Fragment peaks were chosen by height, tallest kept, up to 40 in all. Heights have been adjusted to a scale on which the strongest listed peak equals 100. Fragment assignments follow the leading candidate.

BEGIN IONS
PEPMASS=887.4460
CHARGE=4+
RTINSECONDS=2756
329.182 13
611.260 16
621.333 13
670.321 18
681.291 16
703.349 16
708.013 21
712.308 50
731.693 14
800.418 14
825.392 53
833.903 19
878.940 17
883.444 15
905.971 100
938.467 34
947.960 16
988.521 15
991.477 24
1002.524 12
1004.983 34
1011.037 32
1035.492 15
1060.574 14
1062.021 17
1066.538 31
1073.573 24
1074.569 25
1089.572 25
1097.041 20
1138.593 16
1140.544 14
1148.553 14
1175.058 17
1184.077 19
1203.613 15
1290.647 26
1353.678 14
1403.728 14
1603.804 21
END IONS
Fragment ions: 611.260: y4, 712.308: y5 +T, 825.392: y6 +I, 938.467: y7 +L, 1066.538: y8 +Q, 1353.678: y11 +SSL, 833.903: b15++, 883.444: b16++ +V, 947.960: b17++ +E, 1004.983: b18++ +N, 670.321: b18+++, 708.013: b19+++ +L, 1097.041: b20++ +A, 731.693: b20+++, 1140.544: b21++ +S, 1184.077: b22++ +S, 1175.058: b22-H2O++, 1603.804: b29-H2O++, 329.182: internal SLQ
Top candidate: KSSHAVELAC[+57.0215]RDPSQVENLASSLQLITEC[+57.0215]FR at M+1 [highly likely]
Formula: C149H245N45O51S2
Theoretical neutral mass: 3544.7403 Da
Cleavages seen: 13 of 30
From protein: Ataxin-10 (ATXN10, Q9UBB4)
Residues: 56-86

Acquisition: Sample origin: Homo sapiens. Conditions of this sample: run type: fraction series; strain: Hep3B; material: cells; health: hepatocellular carcinoma; method: Q Exactive, data-dependent LC-MS/MS; fraction: fraction 16. Fragment ions were generated by HCD.